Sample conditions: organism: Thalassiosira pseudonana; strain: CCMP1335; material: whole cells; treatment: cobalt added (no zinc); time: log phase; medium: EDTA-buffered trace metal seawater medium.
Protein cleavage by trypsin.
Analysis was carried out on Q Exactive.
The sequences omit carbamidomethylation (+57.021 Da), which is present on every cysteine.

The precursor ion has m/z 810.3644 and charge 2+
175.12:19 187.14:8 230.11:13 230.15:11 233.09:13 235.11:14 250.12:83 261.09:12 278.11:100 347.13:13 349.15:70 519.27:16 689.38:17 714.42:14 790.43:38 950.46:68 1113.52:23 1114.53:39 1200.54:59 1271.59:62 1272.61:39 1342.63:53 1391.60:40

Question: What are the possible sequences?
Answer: NYAASYCTGLLCAR
Probability: 90%

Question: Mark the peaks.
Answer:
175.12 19 y1
187.14 8 none
230.11 13 int(AAS)
230.15 11 none
233.09 13 none
235.11 14 int(YA)
250.12 83 a2
261.09 12 b2-NH3
278.11 100 b2
347.13 13 none
349.15 70 b3
519.27 16 y4
689.38 17 y6
714.42 14 none
790.43 38 y7
950.46 68 y8
1113.52 23 y9
1114.53 39 none
1200.54 59 y10
1271.59 62 y11
1272.61 39 none
1342.63 53 y12
1391.60 40 none

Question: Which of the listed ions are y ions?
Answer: y1, y4, y6, y7, y8, y9, y10, y11 and y12.

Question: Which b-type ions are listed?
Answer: b2 and b3.

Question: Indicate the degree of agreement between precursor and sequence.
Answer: Theoretical m/z 810.3689; mass error -5.5 ppm.

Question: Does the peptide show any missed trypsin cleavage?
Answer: Zero missed sites.